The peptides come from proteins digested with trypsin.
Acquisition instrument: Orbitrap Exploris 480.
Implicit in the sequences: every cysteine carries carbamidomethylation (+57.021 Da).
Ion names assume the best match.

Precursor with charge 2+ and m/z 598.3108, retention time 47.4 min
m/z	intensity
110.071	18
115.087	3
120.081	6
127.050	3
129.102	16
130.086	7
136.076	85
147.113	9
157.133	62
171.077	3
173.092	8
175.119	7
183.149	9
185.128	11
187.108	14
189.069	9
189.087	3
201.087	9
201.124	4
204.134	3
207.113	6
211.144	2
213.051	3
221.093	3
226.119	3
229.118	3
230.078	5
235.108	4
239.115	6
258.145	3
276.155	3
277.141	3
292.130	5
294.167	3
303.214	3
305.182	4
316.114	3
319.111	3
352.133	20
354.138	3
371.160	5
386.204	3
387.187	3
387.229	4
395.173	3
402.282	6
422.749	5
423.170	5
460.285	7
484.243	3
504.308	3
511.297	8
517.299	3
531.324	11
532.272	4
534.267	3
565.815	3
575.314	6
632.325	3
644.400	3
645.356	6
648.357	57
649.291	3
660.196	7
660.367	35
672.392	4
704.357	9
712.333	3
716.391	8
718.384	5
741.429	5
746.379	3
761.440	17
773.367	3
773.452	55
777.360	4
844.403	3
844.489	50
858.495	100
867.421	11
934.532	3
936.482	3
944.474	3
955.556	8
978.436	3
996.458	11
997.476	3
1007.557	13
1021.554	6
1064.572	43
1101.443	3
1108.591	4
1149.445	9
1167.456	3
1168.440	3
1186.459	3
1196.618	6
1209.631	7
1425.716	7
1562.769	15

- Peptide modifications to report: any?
  No reportable modification.

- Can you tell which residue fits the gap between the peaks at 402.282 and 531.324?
  They sit 129.042 apart, and that matches glutamate (E) (residue mass 129.043).

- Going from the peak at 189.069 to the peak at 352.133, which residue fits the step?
  gap=163.064; residue=tyrosine (Y); residue mass=163.063

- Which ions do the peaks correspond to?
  {"y1-18": 129.102, "y1-17": 130.086, "immonium Y": 136.076, "y1": 147.113, "b2": 189.069, "int. GYA": 292.130, "y2": 303.214, "b3": 352.133, "y6^2+": 387.229, "a4": 395.173, "y3": 402.282, "y7^2+": 422.749, "b4": 423.170, "y4": 531.324, "y5": 660.367, "y6": 773.452, "y7": 844.489, "y8": 1007.557, "y9": 1064.572}

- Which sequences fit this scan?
  MGYALEEVRK - 0.99